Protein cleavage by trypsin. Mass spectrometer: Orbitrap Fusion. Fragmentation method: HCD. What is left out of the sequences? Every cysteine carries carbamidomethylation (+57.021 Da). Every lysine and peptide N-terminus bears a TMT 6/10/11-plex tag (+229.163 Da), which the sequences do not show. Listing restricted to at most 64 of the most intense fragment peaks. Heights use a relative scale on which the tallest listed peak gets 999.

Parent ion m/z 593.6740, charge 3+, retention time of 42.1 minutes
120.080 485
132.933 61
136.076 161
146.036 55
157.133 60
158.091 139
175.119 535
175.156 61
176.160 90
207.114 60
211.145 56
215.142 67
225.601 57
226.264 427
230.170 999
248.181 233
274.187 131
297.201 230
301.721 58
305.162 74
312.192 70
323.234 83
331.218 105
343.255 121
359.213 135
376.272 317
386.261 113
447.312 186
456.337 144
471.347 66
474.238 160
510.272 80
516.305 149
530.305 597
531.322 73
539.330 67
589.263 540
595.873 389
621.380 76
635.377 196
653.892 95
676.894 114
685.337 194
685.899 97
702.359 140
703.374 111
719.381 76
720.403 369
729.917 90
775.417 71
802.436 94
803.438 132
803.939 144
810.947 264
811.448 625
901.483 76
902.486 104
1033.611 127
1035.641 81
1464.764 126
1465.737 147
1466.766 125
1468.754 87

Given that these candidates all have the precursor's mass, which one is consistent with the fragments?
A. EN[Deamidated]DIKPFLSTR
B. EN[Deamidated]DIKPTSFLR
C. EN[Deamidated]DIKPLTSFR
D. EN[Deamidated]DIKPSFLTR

C, that is, EN[Deamidated]DIKPLTSFR. Count the b and y ions that match: 9 for A, 9 for B, 12 for C and 9 for D.

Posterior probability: 99%
Explained peaks: 175.119 = y1 | 510.272 = y4 | 720.403 = y6 | 539.330 = y7 2+ | 595.873 = y8 2+ | 359.213 = b1 | 474.238 = b2 | 589.263 = b3 | 702.359 = b4 | 530.305 = b5 2+ | 635.377 = b7 2+ | 685.899 = b8 2+ | 158.091 = y1-NH3 | 305.162 = y2-NH3 | 703.374 = y6-NH3 | 676.894 = b8-H2O 2+ | 331.218 = a1 | 211.145 = internal-PL | 312.192 = internal-PLT | 471.347 = internal-IK | 120.080 = imm. F | 230.170 = intact tag